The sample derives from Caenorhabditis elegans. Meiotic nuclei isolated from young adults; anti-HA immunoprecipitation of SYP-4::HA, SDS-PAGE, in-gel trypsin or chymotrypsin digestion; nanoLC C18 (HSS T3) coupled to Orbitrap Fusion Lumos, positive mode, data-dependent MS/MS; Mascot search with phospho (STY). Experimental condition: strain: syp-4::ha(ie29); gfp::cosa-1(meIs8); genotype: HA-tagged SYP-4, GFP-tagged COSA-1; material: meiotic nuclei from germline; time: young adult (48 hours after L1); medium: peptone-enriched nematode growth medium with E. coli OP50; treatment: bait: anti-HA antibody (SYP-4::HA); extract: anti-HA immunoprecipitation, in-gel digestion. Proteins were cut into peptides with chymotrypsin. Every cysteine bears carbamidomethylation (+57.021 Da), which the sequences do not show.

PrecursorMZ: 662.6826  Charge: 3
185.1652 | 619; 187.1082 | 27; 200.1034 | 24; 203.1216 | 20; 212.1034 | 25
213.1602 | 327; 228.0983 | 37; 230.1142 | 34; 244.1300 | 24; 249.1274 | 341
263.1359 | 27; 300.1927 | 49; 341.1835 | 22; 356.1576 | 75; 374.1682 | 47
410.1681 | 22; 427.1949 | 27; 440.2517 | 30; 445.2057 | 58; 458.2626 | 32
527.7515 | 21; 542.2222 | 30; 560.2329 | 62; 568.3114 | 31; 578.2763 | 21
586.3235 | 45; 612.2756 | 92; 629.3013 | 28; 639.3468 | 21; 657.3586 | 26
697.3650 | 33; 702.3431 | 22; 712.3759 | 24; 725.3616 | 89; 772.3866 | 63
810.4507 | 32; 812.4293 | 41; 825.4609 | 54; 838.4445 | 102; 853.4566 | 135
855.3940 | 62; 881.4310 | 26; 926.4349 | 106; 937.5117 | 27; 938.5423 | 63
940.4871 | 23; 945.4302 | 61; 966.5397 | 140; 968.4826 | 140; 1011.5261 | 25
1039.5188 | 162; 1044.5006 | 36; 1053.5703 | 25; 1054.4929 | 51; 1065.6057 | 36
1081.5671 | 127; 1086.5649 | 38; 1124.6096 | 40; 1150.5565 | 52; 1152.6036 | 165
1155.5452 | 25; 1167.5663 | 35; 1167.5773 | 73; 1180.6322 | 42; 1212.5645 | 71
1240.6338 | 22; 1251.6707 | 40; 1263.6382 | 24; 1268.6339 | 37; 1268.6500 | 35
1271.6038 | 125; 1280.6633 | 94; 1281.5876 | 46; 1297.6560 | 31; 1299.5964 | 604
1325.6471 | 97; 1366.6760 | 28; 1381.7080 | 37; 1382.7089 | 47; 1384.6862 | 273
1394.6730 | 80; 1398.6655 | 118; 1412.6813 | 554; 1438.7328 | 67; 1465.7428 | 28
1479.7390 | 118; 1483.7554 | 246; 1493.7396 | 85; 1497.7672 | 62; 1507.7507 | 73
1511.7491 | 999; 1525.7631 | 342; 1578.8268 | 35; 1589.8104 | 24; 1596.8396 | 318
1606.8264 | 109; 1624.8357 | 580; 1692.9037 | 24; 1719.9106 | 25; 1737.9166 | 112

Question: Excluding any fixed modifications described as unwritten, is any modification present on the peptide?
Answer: Modifications to report: none.

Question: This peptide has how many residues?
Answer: The peptide is 18 residues long.

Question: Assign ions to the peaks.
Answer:
* 1511.7491 = b14
* 185.1652 = a2
* 1624.8357 = b15
* 249.1274 = y2
* 213.1602 = b2
* 1596.8396 = a15
* 1483.7554 = a14
* 1737.9166 = b16
* 1606.8264 = b15-H2O
* 612.2756 = internal-PRDNE
* 725.3616 = internal-PRDNEI
* 1493.7396 = b14-H2O
* 772.3866 = b8
* 300.1927 = b3
* 374.1682 = internal-SGTQ
* 1382.7089 = b13
* 586.3235 = b6
* 1086.5649 = y9
* 458.2626 = b5
* 568.3114 = b6-H2O
* 440.2517 = b5-H2O
* 657.3586 = b7
* 1719.9106 = b16-H2O
* 244.1300 = internal-VSG
* 341.1835 = internal-DKP
* 639.3468 = b7-H2O

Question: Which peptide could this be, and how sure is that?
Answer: IVSGTQADKPRDNEIIVM (confidence 99%)

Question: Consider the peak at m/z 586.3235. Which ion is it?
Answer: The annotation at m/z 586.3235 is b6, which stands for the first 6 residues (IVSGTQ), charge 1+.

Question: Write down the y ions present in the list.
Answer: y2 and y9.

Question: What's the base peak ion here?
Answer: m/z 1511.7491 corresponds to b14, i.e. the first 14 residues (IVSGTQADKPRDNE), charge 1+.

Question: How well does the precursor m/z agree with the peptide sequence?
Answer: That is an error of +0.4 ppm, since the calculated m/z is 662.6823.